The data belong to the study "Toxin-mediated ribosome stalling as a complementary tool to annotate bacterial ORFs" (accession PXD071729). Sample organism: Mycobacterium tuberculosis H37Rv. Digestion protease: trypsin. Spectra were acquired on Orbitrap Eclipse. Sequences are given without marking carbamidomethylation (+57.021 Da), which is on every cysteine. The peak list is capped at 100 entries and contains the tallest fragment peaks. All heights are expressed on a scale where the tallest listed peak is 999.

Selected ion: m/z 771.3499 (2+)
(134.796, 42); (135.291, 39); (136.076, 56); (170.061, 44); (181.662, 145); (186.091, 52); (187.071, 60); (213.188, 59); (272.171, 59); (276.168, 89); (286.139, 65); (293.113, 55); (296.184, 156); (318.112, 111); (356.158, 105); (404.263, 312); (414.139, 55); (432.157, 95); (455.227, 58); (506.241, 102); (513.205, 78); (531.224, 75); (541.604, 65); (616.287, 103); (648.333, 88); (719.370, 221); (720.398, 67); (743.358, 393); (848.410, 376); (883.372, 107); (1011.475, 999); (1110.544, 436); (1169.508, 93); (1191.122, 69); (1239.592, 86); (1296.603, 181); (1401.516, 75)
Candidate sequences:
  GGMGEVYEAEDTRK, probability 0.99
Formula: C63H100N18O25S | Precursor mass error: +1.6 ppm | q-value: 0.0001 | Protein: Serine/threonine-protein kinase PknD (pknD, P9WI79) | Protein positions: 24-37 | Taxon: Mycobacterium tuberculosis | Precursor neutral mass: 1540.685 Da | Order taken from the database: G1-M3, E10-D11, T12-K14
Ions assigned:
m/z 136.076: imm Y
m/z 187.071: int GE
m/z 286.139: int GEV
m/z 293.113: int YE
m/z 318.112: int MGE
m/z 404.263: y3
m/z 432.157: b5
m/z 506.241: y8²⁺
m/z 531.224: b6
m/z 648.333: y5
m/z 719.370: y6
m/z 848.410: y7
m/z 1011.475: y8
m/z 1110.544: y9
m/z 1239.592: y10
m/z 1296.603: y11